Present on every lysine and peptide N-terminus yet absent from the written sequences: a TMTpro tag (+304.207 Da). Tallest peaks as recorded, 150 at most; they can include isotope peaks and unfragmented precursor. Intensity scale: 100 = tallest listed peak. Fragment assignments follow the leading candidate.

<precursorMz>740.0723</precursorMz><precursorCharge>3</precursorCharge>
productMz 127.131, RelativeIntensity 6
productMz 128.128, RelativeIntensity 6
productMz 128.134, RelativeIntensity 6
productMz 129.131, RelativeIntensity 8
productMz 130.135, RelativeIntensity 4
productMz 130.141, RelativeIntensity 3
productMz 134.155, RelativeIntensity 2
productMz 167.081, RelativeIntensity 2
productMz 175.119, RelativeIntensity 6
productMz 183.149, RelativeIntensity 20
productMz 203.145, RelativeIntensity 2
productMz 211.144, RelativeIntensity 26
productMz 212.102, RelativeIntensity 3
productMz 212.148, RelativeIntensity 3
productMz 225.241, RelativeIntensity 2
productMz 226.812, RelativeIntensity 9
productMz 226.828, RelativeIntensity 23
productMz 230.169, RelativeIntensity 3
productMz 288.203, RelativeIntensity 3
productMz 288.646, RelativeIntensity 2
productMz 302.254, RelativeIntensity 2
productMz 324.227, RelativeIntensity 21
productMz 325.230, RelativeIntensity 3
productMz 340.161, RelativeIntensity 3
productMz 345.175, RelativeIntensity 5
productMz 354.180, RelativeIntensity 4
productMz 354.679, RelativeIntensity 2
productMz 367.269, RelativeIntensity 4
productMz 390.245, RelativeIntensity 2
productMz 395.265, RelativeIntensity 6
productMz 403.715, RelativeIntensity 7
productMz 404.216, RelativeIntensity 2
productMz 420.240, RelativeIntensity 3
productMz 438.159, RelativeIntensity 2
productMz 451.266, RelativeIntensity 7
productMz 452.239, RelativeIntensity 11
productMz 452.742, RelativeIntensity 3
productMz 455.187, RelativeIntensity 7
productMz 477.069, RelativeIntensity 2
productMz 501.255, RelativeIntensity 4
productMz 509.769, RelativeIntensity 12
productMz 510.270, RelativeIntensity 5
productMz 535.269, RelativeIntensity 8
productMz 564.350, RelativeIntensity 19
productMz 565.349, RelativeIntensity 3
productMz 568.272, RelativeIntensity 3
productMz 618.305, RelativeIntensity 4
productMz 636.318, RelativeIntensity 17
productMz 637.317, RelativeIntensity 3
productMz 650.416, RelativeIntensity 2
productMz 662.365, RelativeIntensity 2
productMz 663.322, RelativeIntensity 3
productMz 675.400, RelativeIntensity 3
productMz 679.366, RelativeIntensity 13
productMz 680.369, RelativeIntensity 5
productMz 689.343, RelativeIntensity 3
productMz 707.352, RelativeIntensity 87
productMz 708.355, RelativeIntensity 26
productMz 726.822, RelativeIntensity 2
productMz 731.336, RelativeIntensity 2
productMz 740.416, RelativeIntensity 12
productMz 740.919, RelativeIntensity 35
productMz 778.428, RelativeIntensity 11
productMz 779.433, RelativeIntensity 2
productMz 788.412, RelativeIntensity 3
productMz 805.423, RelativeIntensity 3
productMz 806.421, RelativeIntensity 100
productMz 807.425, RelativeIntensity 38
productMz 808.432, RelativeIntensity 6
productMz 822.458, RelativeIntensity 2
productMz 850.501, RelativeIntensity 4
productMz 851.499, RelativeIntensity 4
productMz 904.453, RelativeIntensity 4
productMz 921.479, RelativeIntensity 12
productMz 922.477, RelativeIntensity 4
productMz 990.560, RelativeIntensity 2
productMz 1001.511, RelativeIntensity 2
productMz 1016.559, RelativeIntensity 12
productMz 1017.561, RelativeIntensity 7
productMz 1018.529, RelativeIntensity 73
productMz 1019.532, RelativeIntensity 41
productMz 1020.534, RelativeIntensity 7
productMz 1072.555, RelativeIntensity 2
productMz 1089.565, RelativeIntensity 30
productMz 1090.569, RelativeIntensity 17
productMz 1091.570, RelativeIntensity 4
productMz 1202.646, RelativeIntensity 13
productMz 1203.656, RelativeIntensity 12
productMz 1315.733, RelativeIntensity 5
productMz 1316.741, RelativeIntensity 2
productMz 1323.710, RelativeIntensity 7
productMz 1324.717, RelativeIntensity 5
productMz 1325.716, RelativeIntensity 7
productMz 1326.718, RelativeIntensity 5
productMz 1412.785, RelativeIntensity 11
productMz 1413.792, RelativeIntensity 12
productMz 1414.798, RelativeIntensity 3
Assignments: 127.131 tag reporter, 128.128 tag reporter, 128.134 tag reporter, 129.131 tag reporter, 130.135 tag reporter, 130.141 tag reporter, 134.155 tag reporter, 175.119 y1, 183.149 internal-PL-CO, 211.144 internal-PL, 212.102 internal-PN, 212.148 internal-PL+i, 288.203 y2, 324.227 internal-PLL, 325.230 internal-PLL+i, 340.161 internal-PNQ, 395.265 internal-PLLA, 420.240 b1, 451.266 y3, 452.239 y7-H2O²⁺, 452.742 y7-H2O²⁺+i, 455.187 internal-PNQD, 501.255 y8-NH3²⁺, 509.769 y8²⁺, 510.270 y8²⁺+i, 535.269 b2, 564.350 y4, 565.349 y4+i, 568.272 internal-PNQDI, 618.305 b3-H2O, 636.318 b3, 637.317 b3+i, 689.343 b4-H2O, 707.352 b4, 708.355 b4+i, 731.336 internal-PNQDIY, 778.428 a5, 779.433 a5+i, 788.412 b5-H2O, 806.421 b5, 807.425 b5+i, 808.432 b5+2i, 904.453 y7-NH3, 921.479 y7, 922.477 y7+i, 1001.511 y8-NH3, 1016.559 b7, 1017.561 b7+i, 1018.529 y8, 1019.532 y8+i, 1020.534 y8+2i, 1089.565 y9, 1090.569 y9+i, 1091.570 y9+2i, 1202.646 y10, 1203.656 y10+i, 1315.733 y11, 1316.741 y11+i, 1412.785 y12, 1413.792 y12+i, 1414.798 y12+2i
Possible sequences:
- DDTAVPLLAPNQDIYLR, 0.99
Modifications: only the fixed ones | Monoisotopic mass: 2217.1966 Da | Matched intensity: 80% | Cleavages seen: 14 of 16 | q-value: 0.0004 | Stretches of unproven order: N11-D13

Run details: Proteins were subjected to digestion with trypsin. Mass spectrometer: Orbitrap Fusion Lumos.